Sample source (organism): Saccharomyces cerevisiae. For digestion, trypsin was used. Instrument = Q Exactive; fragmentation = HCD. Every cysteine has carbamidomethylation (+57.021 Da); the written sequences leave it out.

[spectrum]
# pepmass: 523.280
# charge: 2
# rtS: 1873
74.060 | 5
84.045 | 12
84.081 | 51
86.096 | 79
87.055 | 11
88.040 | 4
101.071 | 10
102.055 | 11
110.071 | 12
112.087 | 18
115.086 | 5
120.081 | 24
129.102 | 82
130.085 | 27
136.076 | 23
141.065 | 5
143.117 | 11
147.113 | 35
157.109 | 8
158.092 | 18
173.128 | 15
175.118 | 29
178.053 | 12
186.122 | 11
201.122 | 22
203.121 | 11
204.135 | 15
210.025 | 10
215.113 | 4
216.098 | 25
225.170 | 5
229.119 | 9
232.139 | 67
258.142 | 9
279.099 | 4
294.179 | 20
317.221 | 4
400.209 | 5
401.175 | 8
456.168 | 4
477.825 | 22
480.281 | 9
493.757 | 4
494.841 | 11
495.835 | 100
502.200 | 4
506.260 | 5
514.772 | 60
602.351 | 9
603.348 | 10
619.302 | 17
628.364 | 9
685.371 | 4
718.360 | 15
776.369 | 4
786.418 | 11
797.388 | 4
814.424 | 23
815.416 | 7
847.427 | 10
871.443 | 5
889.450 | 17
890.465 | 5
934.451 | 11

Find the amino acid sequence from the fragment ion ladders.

Charge 2+ and m/z 523.280 put the neutral mass of the precursor at 1044.545 Da.

y-ion series, C-terminus onward, starting at 19.018 (water plus a proton):
y1 175.118: +156.100 = R
y2 232.139: +57.021 = G
y ion 776.369: +544.230 = an unresolved gap
y ion 889.450: +113.081 = L/I
Final y -> MH+: 156.10 = R

Stepping through the b ions from the N-terminus, beginning from a proton (1.007):
b ion 628.364: +627.357 = an unresolved gap
b ion 685.371: +57.007 = G
b ion 814.424: +129.053 = E
b ion 871.443: +57.019 = G
End of the b ladder to MH+ - H2O: 156.10 = R

Between the cleavages of b 628.364 and y 776.369, by the precursor mass: 358.17 = an unresolved gap

These singly charged ions give only part of the sequence: RL[358.17 Da]GEGR. Read L as L or I.

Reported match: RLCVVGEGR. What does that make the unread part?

- C[Carbamidomethyl]VV: calculated 358.167, observed 358.17
The peptide's calculated mass is 1044.550 Da.

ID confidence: 0.99
Fragment ions: 175.118 (y1 +R), 232.139 (y2 +G), 776.369 (y7), 889.450 (y8 +L), 628.364 (b5), 685.371 (b6 +G), 814.424 (b7 +E), 871.443 (b8 +G), 157.109 (y1-H2O), 158.092 (y1-NH3), 215.113 (y2-NH3), 401.175 (y4-NH3), 797.388 (b7-NH3), 514.772 (precursor-NH3++), 84.045 (immonium E-H2O), 86.096 (immonium L/I), 102.055 (immonium E), 112.087 (immonium R-NH3)